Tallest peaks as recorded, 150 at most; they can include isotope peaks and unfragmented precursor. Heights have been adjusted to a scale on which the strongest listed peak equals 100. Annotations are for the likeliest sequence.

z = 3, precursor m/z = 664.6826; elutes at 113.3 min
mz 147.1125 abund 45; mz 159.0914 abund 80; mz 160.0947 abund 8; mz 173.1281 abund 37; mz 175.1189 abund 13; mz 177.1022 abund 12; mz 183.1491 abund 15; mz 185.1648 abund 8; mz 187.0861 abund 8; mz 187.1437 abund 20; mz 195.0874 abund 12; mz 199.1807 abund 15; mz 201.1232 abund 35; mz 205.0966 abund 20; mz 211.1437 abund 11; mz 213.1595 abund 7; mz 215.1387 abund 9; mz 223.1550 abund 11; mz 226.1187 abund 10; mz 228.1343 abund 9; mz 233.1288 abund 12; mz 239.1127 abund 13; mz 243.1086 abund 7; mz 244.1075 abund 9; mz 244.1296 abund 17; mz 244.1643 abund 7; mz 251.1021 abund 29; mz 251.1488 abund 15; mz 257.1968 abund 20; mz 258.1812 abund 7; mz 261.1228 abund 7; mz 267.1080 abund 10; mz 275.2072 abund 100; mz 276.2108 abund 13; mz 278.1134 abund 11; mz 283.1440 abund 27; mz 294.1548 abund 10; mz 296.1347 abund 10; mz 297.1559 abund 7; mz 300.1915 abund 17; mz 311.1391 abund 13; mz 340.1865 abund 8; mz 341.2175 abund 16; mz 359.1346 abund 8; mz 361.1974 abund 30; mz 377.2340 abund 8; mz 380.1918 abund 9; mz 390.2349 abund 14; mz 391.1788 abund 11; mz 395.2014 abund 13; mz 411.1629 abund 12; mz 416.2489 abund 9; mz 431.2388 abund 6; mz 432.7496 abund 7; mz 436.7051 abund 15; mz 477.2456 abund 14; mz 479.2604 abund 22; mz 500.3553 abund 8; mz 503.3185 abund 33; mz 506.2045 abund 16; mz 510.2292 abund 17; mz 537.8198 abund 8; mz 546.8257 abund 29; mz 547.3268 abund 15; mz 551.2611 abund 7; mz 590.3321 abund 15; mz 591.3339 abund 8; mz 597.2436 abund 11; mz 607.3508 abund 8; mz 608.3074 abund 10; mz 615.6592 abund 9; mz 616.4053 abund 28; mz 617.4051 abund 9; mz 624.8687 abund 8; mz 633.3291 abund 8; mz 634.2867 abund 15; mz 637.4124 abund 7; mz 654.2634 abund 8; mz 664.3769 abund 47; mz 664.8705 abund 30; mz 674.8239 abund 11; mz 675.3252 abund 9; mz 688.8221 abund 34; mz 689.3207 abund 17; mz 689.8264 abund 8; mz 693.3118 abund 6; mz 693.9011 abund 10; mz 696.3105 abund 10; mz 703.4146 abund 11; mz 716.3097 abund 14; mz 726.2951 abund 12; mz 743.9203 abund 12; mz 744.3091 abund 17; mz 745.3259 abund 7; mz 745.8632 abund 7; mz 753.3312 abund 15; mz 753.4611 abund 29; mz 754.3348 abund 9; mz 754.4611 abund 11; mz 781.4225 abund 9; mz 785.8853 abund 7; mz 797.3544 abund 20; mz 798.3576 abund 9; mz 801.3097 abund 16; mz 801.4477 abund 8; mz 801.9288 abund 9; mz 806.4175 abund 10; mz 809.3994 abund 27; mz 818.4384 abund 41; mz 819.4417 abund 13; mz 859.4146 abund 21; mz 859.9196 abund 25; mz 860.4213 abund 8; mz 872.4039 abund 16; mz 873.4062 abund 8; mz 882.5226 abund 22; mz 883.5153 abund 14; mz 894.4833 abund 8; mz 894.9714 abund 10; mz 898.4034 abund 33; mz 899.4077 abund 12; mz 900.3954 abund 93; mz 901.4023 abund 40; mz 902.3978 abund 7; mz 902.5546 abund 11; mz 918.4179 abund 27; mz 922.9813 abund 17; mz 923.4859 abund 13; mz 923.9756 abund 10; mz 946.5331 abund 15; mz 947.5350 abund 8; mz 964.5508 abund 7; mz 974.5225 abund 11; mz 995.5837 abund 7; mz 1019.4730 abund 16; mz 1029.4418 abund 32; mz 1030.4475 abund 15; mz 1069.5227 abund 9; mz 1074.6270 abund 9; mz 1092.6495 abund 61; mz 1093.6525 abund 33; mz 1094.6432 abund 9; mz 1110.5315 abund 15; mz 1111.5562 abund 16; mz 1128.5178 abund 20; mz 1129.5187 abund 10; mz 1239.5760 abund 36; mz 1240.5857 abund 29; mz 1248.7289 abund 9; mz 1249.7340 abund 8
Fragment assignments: 147.1125 [y1]; 275.2072 [y2]; 390.2349 [y3]; 503.3185 [y4]; 616.4053 [y5]; 753.4611 [y6]; 377.2340 [y6++]; 995.5837 [y8]; 1092.6495 [y9]; 546.8257 [y9++]; 1248.7289 [y11]; 624.8687 [y11++]; 743.9203 [y13++]; 894.4833 [y15++]; 922.9813 [y16++]; 615.6592 [y16+++]; 205.0966 [b2]; 391.1788 [b3]; 506.2045 [b4]; 744.3091 [b6]; 900.3954 [b8]; 1110.5315 [b10]; 1239.5760 [b11]; 688.8221 [b12++]; 859.4146 [b15++]; 257.1968 [y2-H2O]; 258.1812 [y2-NH3]; 300.1915 [y5-NH3++]; 432.7496 [y7-H2O++]; 1074.6270 [y9-H2O]; 537.8198 [y9-H2O++]; 187.0861 [b2-H2O]; 726.2951 [b6-H2O]; 177.1022 [a2]; 716.3097 [a6]; 872.4039 [a8]; 183.1491 [int PI-CO]; 195.0874 [int HG]; 211.1437 [int PI]; 223.1550 [int HI-CO]; 239.1127 [int TH]; 244.1075 [int GW]; 244.1296 [int DK]; 251.1488 [int HI]; 267.1080 [int EH]; 294.1548 [int HGV]; 296.1347 [int THG]; 340.1865 [int PIE]; 359.1346 [int GWD]; 380.1918 [int IEH]; 395.2014 [int THGV]; 411.1629 [int DTHG]; 477.2456 [int PIEH]; 479.2604 [int HIID]; 590.3321 [int PIEHI]; 703.4146 [int PIEHII]; 159.0914 [Imm-W]; 160.0947 [Imm-W isotope]; 276.2108 [y2 isotope]; 547.3268 [y9++ isotope]; 591.3339 [int PIEHI isotope]; 617.4051 [y5 isotope]; 689.3207 [b12++ isotope]; 689.8264 [b12++ 2nd isotope]; 754.4611 [y6 isotope]; 859.9196 [b15++ isotope]; 860.4213 [b15++ 2nd isotope]; 873.4062 [a8 isotope]; 901.4023 [b8 isotope]; 902.3978 [b8 2nd isotope]; 923.4859 [y16++ isotope]; 1093.6525 [y9 isotope]; 1240.5857 [b11 isotope]; 1249.7340 [y11 isotope]
Best candidate: FGWDTHGVPIEHIIDKK
Estimated confidence: 99%
Modifications: none; Error: -0.3 ppm; Bond coverage: 14 of 16; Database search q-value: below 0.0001; Species: Saccharomyces cerevisiae; Neutral mass: 1991.026 Da; Order not shown by the fragments: T5-H6, G7-V8

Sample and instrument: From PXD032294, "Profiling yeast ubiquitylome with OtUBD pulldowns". The sample was taken from Saccharomyces cerevisiae. Recorded for this sample: material: whole cell lysate, affinity pulldown eluate; medium: YPD; time: mid-exponential phase. The digest was prepared with trypsin. Instrument of acquisition: Q Exactive.